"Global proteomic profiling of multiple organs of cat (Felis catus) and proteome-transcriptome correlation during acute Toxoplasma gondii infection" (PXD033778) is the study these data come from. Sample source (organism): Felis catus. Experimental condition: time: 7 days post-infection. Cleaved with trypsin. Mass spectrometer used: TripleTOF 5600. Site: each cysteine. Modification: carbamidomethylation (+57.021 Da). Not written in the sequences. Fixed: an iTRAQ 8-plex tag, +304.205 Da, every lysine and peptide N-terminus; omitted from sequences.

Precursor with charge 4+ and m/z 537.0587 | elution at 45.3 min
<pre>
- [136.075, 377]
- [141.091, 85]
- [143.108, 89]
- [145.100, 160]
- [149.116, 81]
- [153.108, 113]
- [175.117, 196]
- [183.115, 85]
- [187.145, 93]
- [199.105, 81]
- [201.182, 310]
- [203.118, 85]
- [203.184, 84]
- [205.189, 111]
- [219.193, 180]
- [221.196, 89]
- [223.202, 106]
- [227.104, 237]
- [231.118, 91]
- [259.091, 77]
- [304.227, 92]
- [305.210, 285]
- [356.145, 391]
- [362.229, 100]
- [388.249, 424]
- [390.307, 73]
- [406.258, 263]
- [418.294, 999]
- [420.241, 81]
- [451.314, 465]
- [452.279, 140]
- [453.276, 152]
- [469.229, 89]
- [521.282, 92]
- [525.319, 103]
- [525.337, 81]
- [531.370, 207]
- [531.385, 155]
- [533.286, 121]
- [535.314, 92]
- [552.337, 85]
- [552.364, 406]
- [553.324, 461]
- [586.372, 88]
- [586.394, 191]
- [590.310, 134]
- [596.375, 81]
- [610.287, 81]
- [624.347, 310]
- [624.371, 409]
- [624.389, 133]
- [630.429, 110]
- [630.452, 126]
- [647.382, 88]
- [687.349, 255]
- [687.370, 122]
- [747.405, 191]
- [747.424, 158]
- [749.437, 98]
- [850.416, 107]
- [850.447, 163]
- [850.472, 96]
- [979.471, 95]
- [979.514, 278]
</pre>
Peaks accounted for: 451.314 [y1 +K], 552.364 [y2 +T], 406.258 [b1 +T], 553.324 [b2 +F], 624.371 [b3 +A], 850.472 [b5 +PE], 979.514 [b6 +E], 535.314 [b2-H2O], 525.337 [a2], 596.375 [a3], 356.145 [internal PEE], 469.229 [internal PEEI], 305.210 [whole tag]
Likeliest peptide: TFAPEEISAMVLTK (99%)
Chemical formula: C83[13C]14H161N21[15N]2O28S | Monoisotopic mass: 2144.2013 Da | Mass error: +2.1 ppm | Intensity explained: 30% | Backbone bonds with an ion: 7 of 13 | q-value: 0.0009 | Protein: 78 kDa glucose-regulated protein (HSPA5, A0ABI7ZXH2) | Protein positions: 139-152 | Precursor neutral mass: 2144.206 Da | Stretches of unproven order: P4-E5, I7-L12